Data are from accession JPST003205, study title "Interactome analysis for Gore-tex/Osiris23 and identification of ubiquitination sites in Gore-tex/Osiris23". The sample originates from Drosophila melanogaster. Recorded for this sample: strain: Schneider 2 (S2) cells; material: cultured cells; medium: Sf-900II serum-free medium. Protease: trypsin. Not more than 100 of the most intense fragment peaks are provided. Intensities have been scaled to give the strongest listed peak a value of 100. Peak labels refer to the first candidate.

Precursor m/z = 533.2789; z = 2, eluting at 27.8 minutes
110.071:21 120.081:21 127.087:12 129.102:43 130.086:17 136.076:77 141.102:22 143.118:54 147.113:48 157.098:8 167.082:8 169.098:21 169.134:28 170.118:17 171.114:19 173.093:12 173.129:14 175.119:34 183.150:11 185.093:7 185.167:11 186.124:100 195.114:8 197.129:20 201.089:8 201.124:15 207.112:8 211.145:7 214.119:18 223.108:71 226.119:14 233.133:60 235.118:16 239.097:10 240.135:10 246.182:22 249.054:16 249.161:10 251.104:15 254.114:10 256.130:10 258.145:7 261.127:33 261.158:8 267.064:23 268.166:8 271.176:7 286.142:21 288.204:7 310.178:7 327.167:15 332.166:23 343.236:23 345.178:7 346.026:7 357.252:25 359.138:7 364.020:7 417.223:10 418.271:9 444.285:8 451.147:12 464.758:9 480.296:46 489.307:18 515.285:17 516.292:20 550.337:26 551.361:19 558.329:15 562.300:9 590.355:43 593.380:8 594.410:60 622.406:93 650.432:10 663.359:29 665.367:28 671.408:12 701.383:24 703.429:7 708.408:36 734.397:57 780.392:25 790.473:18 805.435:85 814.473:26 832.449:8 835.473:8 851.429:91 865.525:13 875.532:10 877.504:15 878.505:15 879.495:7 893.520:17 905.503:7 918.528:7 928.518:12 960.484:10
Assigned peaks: 175.12 y1 +R, 417.22 y3 +NQ, 516.29 y4 +V, 663.36 y5 +F, 734.40 y6 +A, 805.44 y7 +A, 918.53 y8 +L, 261.13 b2 +M[Oxidation]L, 332.17 b3 +A, 197.13 b2-CH4SO, 268.17 b3-CH4SO, 233.13 a2, 120.08 Imm-F
Top candidate: M[Oxidation]LAAFVNQR
Posterior probability: 99%
Next best: n/a
Mods: oxidation on M1
Molecular formula: C46H76N14O13S
Calculated monoisotopic mass: 1064.5437 Da
Precursor error: -0.4 ppm
Explained intensity: 19%
Cleavages seen: 7 of 8
Protein: Precocious dissociation of sisters 5, isoform A (pds5, A1Z8S6)
Location: 872-880
Organism: Drosophila melanogaster
Observed mass: 1064.543 Da
Stretches of unproven order: N7-Q8